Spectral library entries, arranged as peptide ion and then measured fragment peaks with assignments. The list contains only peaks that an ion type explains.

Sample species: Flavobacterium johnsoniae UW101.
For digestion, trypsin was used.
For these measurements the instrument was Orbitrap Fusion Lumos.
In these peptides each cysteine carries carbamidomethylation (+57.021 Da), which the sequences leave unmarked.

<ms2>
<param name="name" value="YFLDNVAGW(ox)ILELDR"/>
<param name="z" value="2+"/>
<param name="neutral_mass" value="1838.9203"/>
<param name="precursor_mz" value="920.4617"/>
<mz>175.12 229.12 230.08 233.16 261.16 283.14 311.14 329.14 331.14 343.16 373.18 376.18 403.23 532.27 645.35 758.44 942.50 960.52 1017.53 1088.57 1187.63 1301.67 1416.70 1529.78</mz>
<intensity>50 10 9 7 6 88 32 9 13 11 7 10 29 14 18 15 24 7 54 100 17 31 26 8</intensity>
<label>"y1" "int LD" "int DN" "int FL-CO" "int FL" "a2" "b2" "int DNV" "int AGW(ox)" "int LDN" "int GW(ox)I" "int FLD" "y3" "y4" "y5" "y6" "y7-H2O" "y7" "y8" "y9" "y10" "y11" "y12" "y13"</label>
</ms2>
Match probability: 0.90

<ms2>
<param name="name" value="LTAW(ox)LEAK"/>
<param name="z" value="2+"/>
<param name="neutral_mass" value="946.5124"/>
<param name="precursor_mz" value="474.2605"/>
<mz>129.10 130.09 145.10 147.11 155.08 173.09 187.14 197.13 200.14 201.12 215.14 218.15 243.13 246.12 268.16 274.12 288.17 314.17 316.16 322.67 329.18 347.19 357.15 375.16 387.20 427.20 445.21 460.27 470.24 488.25 516.24 644.34 662.35 715.37 733.38 816.42 834.43</mz>
<intensity>23 10 12 20 4 10 86 59 7 4 37 61 13 5 11 39 7 9 13 9 39 33 5 18 19 18 6 53 7 11 18 47 25 11 100 10 73</intensity>
<label>"y1-H2O" "y1-NH3" "int TA-CO" "y1" "int TA-H2O" "int TA" "a2" "b2-H2O" "y2-H2O" "y2-NH3" "b2" "y2" "int LE" "int AW(ox)-CO" "b3-H2O" "int AW(ox)" "int W(ox)L-CO" "int LEA" "int W(ox)L" "y5-H2O++" "y3-H2O" "y3" "int TAW(ox)-H2O" "int TAW(ox)" "int AW(ox)L" "int W(ox)LE-H2O" "int W(ox)LE" "y4" "b4-H2O" "b4" "int AW(ox)LE" "y5-H2O" "y5" "y6-H2O" "y6" "y7-H2O" "y7"</label>
</ms2>
Match probability: 0.90

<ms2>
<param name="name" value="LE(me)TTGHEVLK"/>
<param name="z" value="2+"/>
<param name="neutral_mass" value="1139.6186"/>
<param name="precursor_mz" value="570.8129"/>
<mz>110.07 129.10 130.09 147.11 227.10 229.15 245.11 257.15 260.20 267.11 324.13 340.19 358.20 359.26 392.22 397.18 423.20 425.18 433.74 442.74 488.31 505.27 514.27 561.81 625.36 682.38 764.35 782.36 783.43 853.44 863.42 866.47 881.43 884.48 994.52 995.51 1009.53 1027.54</mz>
<intensity>3 10 9 17 3 100 2 40 9 2 5 3 4 5 4 4 7 6 4 10 9 10 4 3 8 24 2 6 30 2 5 7 10 90 3 3 4 11</intensity>
<label>"immonium H" "y1-H2O" "y1-NH3" "y1" "int E(me)T-H2O" "a2" "int E(me)T" "b2" "y2" "int HE" "int GHE" "b3-H2O" "b3" "y3" "y7++" "int TTGH" "int GHEV" "int TGHE" "y8-H2O++" "y8++" "y4" "y9-H2O++" "y9++" "p-H2O++" "y5" "y6" "b7-H2O" "b7" "y7" "a8" "b8-H2O" "y8-H2O" "b8" "y8" "b9" "b9 13C" "y9-H2O" "y9"</label>
</ms2>
Match probability: 0.90

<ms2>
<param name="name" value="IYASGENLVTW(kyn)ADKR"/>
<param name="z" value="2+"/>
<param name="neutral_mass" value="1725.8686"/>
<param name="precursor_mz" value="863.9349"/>
<mz>175.12 187.07 249.16 274.10 277.15 286.18 303.21 345.14 348.19 388.14 414.20 418.24 489.28 662.32 679.35 780.40 807.40 861.45 879.46 992.55 1106.59 1235.63 1292.65 1362.65 1379.68 1433.69 1450.72</mz>
<intensity>18 4 52 5 35 5 100 6 13 7 4 6 6 13 13 37 8 5 48 20 25 6 22 8 24 7 36</intensity>
<label>"y1" "int GE" "a2" "int SGE" "b2" "y2-NH3" "y2" "int ASGE" "b3" "int SGEN" "int GENL" "y3" "y4" "y5-NH3" "y5" "y6" "y14++" "y7-H2O" "y7" "y8" "y9" "y10" "y11" "y12-NH3" "y12" "y13-NH3" "y13"</label>
</ms2>
Match probability: 0.90

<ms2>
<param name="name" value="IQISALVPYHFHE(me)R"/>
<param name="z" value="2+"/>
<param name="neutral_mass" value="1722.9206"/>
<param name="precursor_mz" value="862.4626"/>
<mz>175.12 185.13 197.13 214.15 225.12 242.15 254.15 272.16 281.12 285.13 310.21 318.18 355.23 371.23 385.24 398.18 400.22 424.25 438.21 455.23 495.29 496.27 500.24 513.30 545.25 585.27 602.30 682.31 722.33 739.36 825.36 902.42 982.45 999.47 1081.51 1098.54 1211.62 1282.66 1352.67 1369.69 1482.77</mz>
<intensity>6 2 2 6 10 50 11 15 3 4 3 3 5 5 6 7 4 2 7 5 4 2 4 7 5 3 8 6 4 7 6 3 14 100 2 25 18 11 3 28 19</intensity>
<label>"y1" "int AL" "int VP" "a2" "b2-NH3" "b2" "int ISA-H2O" "int ISA" "int HE(me)" "int HF" "int LVP" "y2" "b3" "int SALV" "int ISAL" "int PYH" "int QISA" "b4-H2O" "y3-NH3" "y3" "b5-H2O" "b5-NH3" "y7++" "b5" "int PYHF" "y4-NH3" "y4" "int PYHFH" "y5-NH3" "y5" "int PYHFHE(me)" "y6" "y7-NH3" "y7" "y8-NH3" "y8" "y9" "y10" "y11-NH3" "y11" "y12"</label>
</ms2>
Match probability: 0.90